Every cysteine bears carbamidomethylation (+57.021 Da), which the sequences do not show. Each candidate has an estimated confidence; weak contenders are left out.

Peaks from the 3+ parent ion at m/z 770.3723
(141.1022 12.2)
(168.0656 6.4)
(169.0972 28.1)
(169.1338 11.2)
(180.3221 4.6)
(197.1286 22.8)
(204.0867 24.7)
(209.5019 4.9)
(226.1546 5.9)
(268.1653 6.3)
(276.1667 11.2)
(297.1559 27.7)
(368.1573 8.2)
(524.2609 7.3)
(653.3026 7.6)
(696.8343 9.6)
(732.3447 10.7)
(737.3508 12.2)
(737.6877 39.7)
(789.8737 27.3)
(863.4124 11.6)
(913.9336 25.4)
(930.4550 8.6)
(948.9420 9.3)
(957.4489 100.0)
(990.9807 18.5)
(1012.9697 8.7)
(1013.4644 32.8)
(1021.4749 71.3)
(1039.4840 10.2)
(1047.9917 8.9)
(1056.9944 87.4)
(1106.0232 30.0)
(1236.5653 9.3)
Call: VPAQSTFWRPQTQEERPHD - 0.99
Modifications: none; Molecular formula: C101H149N31O32; Precursor error: -1.5 ppm; Explained intensity: 71%; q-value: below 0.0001; Source protein: Transmembrane protein C16orf54 homolog (Q8C708); Location: 146-164; Taxon: Mus musculus; Measured neutral mass: 2308.095 Da
Explained peaks:
(141.1022 12.2) internal PA-CO
(168.0656 6.4) ?
(169.0972 28.1) internal PA
(169.1338 11.2) a2
(180.3221 4.6) ?
(197.1286 22.8) b2
(204.0867 24.7) ?
(209.5019 4.9) ?
(226.1546 5.9) ?
(268.1653 6.3) b3
(276.1667 11.2) ?
(297.1559 27.7) internal PAQ
(368.1573 8.2) y3
(524.2609 7.3) y4
(653.3026 7.6) y5
(696.8343 9.6) y11(2+)
(732.3447 10.7) ?
(737.3508 12.2) y18(3+)
(737.6877 39.7) ?
(789.8737 27.3) y12(2+)
(863.4124 11.6) y13(2+)
(913.9336 25.4) y14(2+)
(930.4550 8.6) ?
(948.9420 9.3) y15-NH3(2+)
(957.4489 100.0) y15(2+)
(990.9807 18.5) ?
(1012.9697 8.7) y16-NH3(2+)
(1013.4644 32.8) ?
(1021.4749 71.3) y16(2+)
(1039.4840 10.2) ?
(1047.9917 8.9) y17-H2O(2+)
(1056.9944 87.4) y17(2+)
(1106.0232 30.0) ?
(1236.5653 9.3) y10

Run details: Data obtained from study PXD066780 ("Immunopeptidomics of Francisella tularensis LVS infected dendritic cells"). Sample preparation did not include digestion with a protease. Instrument for these spectra: Q Exactive.